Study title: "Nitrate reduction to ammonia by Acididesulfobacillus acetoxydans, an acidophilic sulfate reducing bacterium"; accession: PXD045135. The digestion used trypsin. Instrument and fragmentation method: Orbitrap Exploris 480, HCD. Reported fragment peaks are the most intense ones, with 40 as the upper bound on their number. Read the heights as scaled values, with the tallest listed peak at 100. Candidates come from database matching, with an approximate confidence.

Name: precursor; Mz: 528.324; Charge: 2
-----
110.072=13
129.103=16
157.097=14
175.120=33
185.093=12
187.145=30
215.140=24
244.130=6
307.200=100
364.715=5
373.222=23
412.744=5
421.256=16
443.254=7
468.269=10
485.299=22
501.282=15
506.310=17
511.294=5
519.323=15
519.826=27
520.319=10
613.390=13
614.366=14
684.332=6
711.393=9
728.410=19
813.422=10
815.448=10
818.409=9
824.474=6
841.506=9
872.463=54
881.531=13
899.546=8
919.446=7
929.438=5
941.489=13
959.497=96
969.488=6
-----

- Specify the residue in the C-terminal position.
  R (arginine).

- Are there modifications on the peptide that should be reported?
  Modifications to report: none.

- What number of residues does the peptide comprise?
  Number of residues: 9.

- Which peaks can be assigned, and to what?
  175.120 -> y1 +R | 485.299 -> y4 +PGR | 613.390 -> y5 +K | 307.200 -> y5^2 | 364.715 -> y6^2 +D | 841.506 -> y7 +L | 421.256 -> y7^2 | 215.140 -> b2 +TL | 443.254 -> b4 +LD | 881.531 -> b8 | 468.269 -> y4-NH3 | 711.393 -> y6-NH3 | 824.474 -> y7-NH3 | 412.744 -> y7-NH3^2 | 187.145 -> a2 | 519.323 -> p-H2O^2 | 244.130 -> DK internal

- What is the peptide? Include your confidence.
  - TLLDKPGRR [very strong, 99%]

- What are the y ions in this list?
  y1, y4, y5, y6 and y7.

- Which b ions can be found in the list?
  b2, b4 and b8.

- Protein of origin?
  Hypoxanthine phosphoribosyltransferase (DEACI_1625, A0A8S0WFE5), residues 126 to 134.